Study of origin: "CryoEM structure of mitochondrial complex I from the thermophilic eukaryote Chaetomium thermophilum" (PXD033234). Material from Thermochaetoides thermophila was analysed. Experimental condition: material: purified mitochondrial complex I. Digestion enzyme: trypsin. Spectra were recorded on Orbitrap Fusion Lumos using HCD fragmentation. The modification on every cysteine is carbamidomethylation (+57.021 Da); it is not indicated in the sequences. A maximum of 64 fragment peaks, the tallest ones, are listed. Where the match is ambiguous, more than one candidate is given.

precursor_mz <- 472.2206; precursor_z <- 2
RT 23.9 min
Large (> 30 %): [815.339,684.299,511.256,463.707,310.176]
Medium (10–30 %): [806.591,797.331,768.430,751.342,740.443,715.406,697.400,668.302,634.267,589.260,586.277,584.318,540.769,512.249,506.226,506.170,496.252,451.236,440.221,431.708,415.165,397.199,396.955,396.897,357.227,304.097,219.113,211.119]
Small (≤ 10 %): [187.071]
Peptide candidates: {"KM[Oxidation]GDWYK": "more likely than not", "KMGDW[Oxidation]YK": "less likely"}
Too few site-determining ions to place the modification firmly.
Protein's organism: Chaetomium thermophilum | Observed mass: 942.427 Da
Peak labels (first sequence): 310.176 is y2 | 496.252 is y3 | 668.302 is y5 | 815.339 is y6 | 634.267 is b5 | 797.331 is b6 | 751.342 is y6-CH4SO | 440.221 is precursor-CH4SO++ | 463.707 is precursor-NH3++ | 506.170 is internal M[Oxidation]GDW